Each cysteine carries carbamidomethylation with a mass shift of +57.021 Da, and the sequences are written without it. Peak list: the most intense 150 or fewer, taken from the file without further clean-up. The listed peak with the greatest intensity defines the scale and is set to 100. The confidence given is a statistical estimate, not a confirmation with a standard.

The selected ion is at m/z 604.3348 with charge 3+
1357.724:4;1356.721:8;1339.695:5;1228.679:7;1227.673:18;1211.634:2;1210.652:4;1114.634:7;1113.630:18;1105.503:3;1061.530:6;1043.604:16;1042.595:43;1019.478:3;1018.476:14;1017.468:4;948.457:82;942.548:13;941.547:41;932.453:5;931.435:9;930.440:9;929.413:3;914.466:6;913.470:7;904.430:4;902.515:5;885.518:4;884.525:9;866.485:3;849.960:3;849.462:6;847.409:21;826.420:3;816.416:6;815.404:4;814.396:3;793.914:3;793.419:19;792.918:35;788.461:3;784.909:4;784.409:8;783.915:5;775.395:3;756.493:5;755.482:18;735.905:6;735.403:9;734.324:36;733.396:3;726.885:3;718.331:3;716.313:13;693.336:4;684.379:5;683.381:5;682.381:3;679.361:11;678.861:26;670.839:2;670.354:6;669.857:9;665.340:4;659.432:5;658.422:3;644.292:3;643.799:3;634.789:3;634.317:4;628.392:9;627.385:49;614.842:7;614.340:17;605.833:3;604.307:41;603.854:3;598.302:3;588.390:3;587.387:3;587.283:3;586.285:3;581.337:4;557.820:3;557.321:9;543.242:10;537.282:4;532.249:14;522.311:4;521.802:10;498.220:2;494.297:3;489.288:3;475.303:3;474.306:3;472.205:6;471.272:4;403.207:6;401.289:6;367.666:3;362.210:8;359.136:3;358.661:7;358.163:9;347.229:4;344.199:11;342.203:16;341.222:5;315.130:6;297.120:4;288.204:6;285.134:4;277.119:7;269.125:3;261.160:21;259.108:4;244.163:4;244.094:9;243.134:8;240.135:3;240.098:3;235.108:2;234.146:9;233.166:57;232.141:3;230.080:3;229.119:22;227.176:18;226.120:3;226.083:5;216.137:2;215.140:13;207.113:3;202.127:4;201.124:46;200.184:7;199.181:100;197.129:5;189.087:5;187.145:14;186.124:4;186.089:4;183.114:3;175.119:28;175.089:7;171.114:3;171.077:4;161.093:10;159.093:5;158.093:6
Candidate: LIDIENATGEKPEIIR
Confidence: near certain
Alternatives: none in contention
Theoretical neutral mass: 1809.9836 Da; Precursor error: -0.6 ppm; Explained intensity: 55%; Bonds covered: 14 of 15; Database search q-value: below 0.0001; Precursor neutral mass: 1809.983 Da
Annotation:
158.093 → y1-NH3+
175.119 → y1+
186.089 → internal NA
199.181 → a2+
200.184 → a2+ isotope
201.124 → internal ID-CO
202.127 → internal ID-CO isotope
215.140 → internal IE-CO
226.083 → internal EN-H2O
227.176 → b2+
229.119 → internal ID
243.134 → internal IE
244.094 → internal EN
288.204 → y2+
297.120 → internal ENA-H2O
315.130 → internal ENA
342.203 → b3+
358.163 → internal DIE
401.289 → y3+
471.272 → y8++
472.205 → internal DIEN
521.802 → y9++
557.321 → y10++
557.820 → y10++ isotope
614.340 → y11++
614.842 → y11++ isotope
627.385 → y5+
628.392 → y5+ isotope
669.857 → y12-H2O++
670.354 → y12-H2O++ isotope
678.861 → y12++
679.361 → y12++ isotope
726.885 → y13-NH3++
735.403 → y13++
735.905 → y13++ isotope
755.482 → y6+
756.493 → y6+ isotope
783.915 → y14-H2O++
784.409 → y14-NH3++
784.909 → y14-NH3++ isotope
792.918 → y14++
793.419 → y14++ isotope
793.914 → y14++ 2nd isotope
849.462 → y15++
849.960 → y15++ isotope
884.525 → y7+
941.547 → y8+
942.548 → y8+ isotope
1042.595 → y9+
1043.604 → y9+ isotope
1113.630 → y10+
1114.634 → y10+ isotope
1210.652 → y11-NH3+
1227.673 → y11+
1228.679 → y11+ isotope
1339.695 → y12-NH3+
1356.721 → y12+
1357.724 → y12+ isotope

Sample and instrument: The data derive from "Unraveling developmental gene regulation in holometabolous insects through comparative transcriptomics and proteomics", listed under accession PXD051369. Sample: Bombyx mori. The sample: material: whole animal; time: pupa, day 3 post-pupation; stage: pupa. Digestion was done with trypsin. Instrument: Orbitrap Exploris 480; fragmentation: HCD.